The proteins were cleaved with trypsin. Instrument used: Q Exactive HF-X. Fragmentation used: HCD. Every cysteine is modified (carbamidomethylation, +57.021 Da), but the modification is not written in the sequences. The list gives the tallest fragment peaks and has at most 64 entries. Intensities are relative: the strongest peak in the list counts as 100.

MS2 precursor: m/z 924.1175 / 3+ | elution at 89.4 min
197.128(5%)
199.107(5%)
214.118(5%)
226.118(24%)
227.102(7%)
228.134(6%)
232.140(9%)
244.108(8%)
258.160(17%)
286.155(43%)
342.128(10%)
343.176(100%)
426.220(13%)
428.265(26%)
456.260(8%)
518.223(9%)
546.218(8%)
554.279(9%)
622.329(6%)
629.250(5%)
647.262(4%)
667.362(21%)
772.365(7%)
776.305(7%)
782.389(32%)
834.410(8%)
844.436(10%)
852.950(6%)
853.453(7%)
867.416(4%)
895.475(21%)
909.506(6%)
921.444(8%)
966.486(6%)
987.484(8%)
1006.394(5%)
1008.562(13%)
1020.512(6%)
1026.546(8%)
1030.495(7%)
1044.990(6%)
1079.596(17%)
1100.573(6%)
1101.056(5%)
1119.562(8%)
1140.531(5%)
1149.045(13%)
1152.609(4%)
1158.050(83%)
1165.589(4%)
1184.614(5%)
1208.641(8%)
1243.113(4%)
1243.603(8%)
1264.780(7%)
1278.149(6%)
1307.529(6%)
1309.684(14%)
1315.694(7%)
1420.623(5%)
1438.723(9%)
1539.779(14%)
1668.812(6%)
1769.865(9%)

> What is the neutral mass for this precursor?
Taking the proton mass 1.00728 off the m/z and then multiplying by 3 gives 2769.331 Da.

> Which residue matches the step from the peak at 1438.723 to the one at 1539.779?
Observed difference: 101.056. Matching residue: threonine (T). Residue mass: 101.048.

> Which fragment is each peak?
y(2) +GR	232.140
y(4) +GH	426.220
y(5) +Q	554.279
y(6) +L	667.362
y(7) +D	782.389
y(8) +I	895.475
y(9) +L	1008.562
y(10) +A	1079.596
y(11) +E	1208.641
y(12) +T	1309.684
y(13) +E	1438.723
y(14) +T	1539.779
y(15) +E	1668.812
y(16) +T	1769.865
y(18)²⁺ +GF	987.484
y(19)²⁺ +D	1044.990
y(21)²⁺ +PE	1158.050
b(2) +VW	286.155
b(3) +G	343.176
b(4) +I	456.260
y(21)-H2O²⁺	1149.045
a(2)	258.160
a(4)	428.265
int PE-CO	199.107
int PE	227.102
int WG	244.108
int PED	342.128
int PEDGF	546.218
int PEDGFT	647.262

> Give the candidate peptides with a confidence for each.
VWGIPEDGFTETETEALIDLQGHGR
Confidence: 99%

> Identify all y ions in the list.
y2, y4, y5, y6, y7, y8, y9, y10, y11, y12, y13, y14, y15, y16, y18, y19 and y21.